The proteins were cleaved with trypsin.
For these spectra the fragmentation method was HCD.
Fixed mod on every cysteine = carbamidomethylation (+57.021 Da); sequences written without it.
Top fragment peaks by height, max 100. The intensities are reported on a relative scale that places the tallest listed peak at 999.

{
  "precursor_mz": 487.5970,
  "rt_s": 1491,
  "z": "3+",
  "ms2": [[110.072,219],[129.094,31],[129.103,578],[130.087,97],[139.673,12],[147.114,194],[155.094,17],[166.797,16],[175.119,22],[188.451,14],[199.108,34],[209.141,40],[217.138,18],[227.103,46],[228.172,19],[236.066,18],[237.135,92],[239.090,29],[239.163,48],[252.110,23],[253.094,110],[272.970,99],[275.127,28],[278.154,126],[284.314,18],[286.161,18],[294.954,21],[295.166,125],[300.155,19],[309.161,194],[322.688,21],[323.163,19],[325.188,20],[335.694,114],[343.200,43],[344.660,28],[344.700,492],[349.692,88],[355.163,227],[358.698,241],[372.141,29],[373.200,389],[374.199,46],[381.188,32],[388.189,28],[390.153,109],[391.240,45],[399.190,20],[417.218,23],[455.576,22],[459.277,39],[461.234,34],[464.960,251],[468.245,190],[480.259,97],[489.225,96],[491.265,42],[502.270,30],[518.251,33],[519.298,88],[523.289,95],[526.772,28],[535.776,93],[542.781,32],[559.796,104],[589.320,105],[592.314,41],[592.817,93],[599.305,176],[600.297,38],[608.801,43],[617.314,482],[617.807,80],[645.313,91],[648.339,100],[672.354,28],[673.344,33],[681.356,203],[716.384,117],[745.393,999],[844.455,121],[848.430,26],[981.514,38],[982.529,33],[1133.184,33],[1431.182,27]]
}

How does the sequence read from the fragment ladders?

With m/z 487.5970 and charge 3+, the precursor has a neutral mass of 1459.769 Da.

y ladder (C-terminus first), start = water + proton (19.018):
y1 147.114: +128.096 = K
y2 278.154: +131.040 = M
y3 391.240: +113.086 = L/I
y4 519.298: +128.058 = Q
y5 648.339: +129.041 = E
y6 745.393: +97.054 = P
y7 844.455: +99.062 = V
y8 981.514: +137.059 = H
From the final y ion to the whole peptide (MH+): 479.26 = a stretch of undetermined residues

b ladder, starting at 1.007 for a proton, read from the N-terminus:
b2 228.172: +227.165 = a gap that may be K + V (this step gives no order)
b3 343.200: +115.028 = a mass that would fit D
b4 480.259: +137.059 = H
b5 617.314: +137.055 = H
b6 716.384: +99.070 = V

What the steps support is [227.165][115.028]HHVPEQLMK; they leave the rest open. I and L are not distinguished.

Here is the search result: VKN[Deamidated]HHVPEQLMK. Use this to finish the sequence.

VK weighs 227.163, for the gap of 227.165.
N[Deamidated] weighs 115.027, for the gap of 115.028.
Calculated mass 1459.761 Da; observed 1459.769 Da.

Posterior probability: 0.99
Peak identities: {"imm(H)": 110.072, "y1-H2O": 129.103, "y1-NH3": 130.087, "y1": 147.114, "int PE-CO": 199.108, "int HV-CO": 209.141, "int PE": 227.103, "b2": 228.172, "int HV": 237.135, "int N[Deamidated]H": 253.094, "int HH": 275.127, "y2": 278.154, "b5-H2O^2": 300.155, "b5^2": 309.161, "b3-H2O": 325.188, "b3": 343.200, "b6-H2O^2": 349.692, "int PEQ": 355.163, "b6^2": 358.698, "y6^2": 373.200, "int KN[Deamidated]H": 381.188, "int N[Deamidated]HH": 390.153, "y3": 391.240, "int PEQL": 468.245, "b4": 480.259, "int N[Deamidated]HHV": 489.225, "y8^2": 491.265, "y4-NH3": 502.270, "int KN[Deamidated]HH": 518.251, "y4": 519.298, "b9-H2O^2": 526.772, "b9^2": 535.776, "y9^2": 559.796, "a5": 589.320, "b10^2": 592.314, "b5-H2O": 599.305, "b5-NH3": 600.297, "y10-NH3^2": 608.801, "b5": 617.314, "y5": 648.339, "y11-H2O^2": 672.354, "y11^2": 681.356, "b6": 716.384, "y6": 745.393, "y7": 844.455, "y8": 981.514}